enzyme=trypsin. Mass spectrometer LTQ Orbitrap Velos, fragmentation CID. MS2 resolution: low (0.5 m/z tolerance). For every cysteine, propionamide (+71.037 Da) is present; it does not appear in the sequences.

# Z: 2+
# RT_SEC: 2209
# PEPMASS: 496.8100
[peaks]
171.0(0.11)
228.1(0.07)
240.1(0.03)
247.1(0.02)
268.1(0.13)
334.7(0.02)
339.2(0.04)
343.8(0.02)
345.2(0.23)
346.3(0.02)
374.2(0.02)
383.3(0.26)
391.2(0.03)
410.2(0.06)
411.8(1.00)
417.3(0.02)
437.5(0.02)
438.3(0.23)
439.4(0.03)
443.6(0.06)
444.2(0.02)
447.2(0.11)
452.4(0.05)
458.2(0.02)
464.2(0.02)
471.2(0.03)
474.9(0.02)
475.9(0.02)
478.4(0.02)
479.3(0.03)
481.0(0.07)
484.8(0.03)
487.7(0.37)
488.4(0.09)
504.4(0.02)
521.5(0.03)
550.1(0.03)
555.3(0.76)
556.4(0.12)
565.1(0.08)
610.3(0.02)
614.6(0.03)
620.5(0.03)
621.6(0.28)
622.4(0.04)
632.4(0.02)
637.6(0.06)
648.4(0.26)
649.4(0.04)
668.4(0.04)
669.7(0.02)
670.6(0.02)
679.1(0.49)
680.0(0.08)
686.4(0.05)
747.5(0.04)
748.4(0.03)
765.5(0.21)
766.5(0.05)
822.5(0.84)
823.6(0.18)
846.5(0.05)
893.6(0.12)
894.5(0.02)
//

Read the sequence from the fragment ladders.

A precursor at m/z 496.8100 with charge 2+ means a neutral mass of 991.605 Da.

In the y series, reading runs from the C-terminus and begins at water plus a proton (19.018):
y(n) 345.2: +326.2 = a gap consistent with Y + Y
y(n) 458.2: +113.0 = L/I
y(n) 555.3: +97.1 = P
y(n) 668.4: +113.1 = L/I
y(n) 765.5: +97.1 = P
y(n) 822.5: +57.0 = G
y(n) 893.6: +71.1 = A
Taking the last y ion from MH+ leaves 99.0 = V

The b series is read from the N-terminus and starts from a proton (1.007):
b2 171.0: +170.0 = perhaps A + V, or G + L/I (order unknown)
b3 228.1: +57.1 = G
b5 438.3: +210.2 = perhaps L/I + P (order unknown)
b7 648.4: +210.1 = perhaps L/I + P (order unknown)
b9 846.5: +198.1 = perhaps P + T, or V + V (order unknown)
MH+ minus water minus the last b ion: 128.1 = K/Q

These steps get as far as VAGPLPL{198.1}(K/Q), leaving the gaps open. L stands for leucine or isoleucine, which have the same mass.

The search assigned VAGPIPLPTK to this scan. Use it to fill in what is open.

198.1 = PT (calculated 198.100)
Its calculated mass is 991.607 Da, and the precursor gives 991.605.

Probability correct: 0.99
What each peak is: [(411.8, "y8²⁺"), (822.5, "y8"), (555.3, "y5"), (487.7, "prec-H2O²⁺"), (648.4, "b7"), (383.3, "y7²⁺"), (345.2, "y3"), (438.3, "b5"), (765.5, "y7"), (823.6, "y8 13C"), (893.6, "y9"), (556.4, "y5 13C"), (447.2, "y9²⁺"), (171.0, "b2"), (228.1, "b3"), (410.2, "a5"), (846.5, "b9"), (766.5, "y7 13C"), (668.4, "y6"), (649.4, "b7 13C"), (747.5, "y7-H2O"), (439.4, "b5 13C"), (894.5, "y9 13C"), (334.7, "y6²⁺"), (458.2, "y4")]